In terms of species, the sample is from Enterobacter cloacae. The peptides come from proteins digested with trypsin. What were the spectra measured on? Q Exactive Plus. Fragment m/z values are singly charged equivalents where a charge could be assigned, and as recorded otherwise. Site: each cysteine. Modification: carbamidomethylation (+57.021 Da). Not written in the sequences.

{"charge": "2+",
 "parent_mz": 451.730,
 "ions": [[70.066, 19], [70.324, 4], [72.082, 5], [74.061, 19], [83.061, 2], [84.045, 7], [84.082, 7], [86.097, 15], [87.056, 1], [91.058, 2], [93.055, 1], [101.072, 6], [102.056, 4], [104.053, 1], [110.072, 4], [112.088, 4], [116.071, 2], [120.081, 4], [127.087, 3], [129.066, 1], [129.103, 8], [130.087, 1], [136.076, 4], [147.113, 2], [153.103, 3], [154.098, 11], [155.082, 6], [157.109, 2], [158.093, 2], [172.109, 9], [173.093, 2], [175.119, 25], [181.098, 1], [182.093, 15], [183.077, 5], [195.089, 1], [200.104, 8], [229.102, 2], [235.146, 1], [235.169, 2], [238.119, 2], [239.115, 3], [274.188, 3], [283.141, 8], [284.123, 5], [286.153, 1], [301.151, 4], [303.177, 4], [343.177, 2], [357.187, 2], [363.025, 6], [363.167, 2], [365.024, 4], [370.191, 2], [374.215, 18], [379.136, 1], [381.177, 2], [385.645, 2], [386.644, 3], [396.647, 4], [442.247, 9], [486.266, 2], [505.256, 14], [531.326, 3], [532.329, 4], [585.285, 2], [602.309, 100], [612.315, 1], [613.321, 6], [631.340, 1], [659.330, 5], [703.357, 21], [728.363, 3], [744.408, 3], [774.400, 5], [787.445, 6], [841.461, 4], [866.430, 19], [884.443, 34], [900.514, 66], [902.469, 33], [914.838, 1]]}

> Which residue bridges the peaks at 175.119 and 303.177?
Subtraction gives 128.058, which matches the residue mass of glutamine (Q) (128.059).

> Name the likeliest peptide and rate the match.
QATPMAQR
Confidence in the match: confident

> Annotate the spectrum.
70.066,Imm-P
74.061,Imm-T
84.045,Imm-Q-NH3
101.072,a1
104.053,Imm-M
112.088,Imm-R-NH3
155.082,int AT-H2O
157.109,y1-H2O
158.093,y1-NH3
172.109,a2
173.093,int AT
175.119,y1
182.093,b2-H2O
183.077,b2-NH3
200.104,b2
229.102,int PM
283.141,b3-H2O
284.123,b3-NH3
286.153,y2-NH3
301.151,b3
303.177,y2
343.177,y6-H2O 2+
357.187,y3-NH3
374.215,y3
381.177,b4-NH3
505.256,y4
585.285,y5-NH3
602.309,y5
703.357,y6
774.400,y7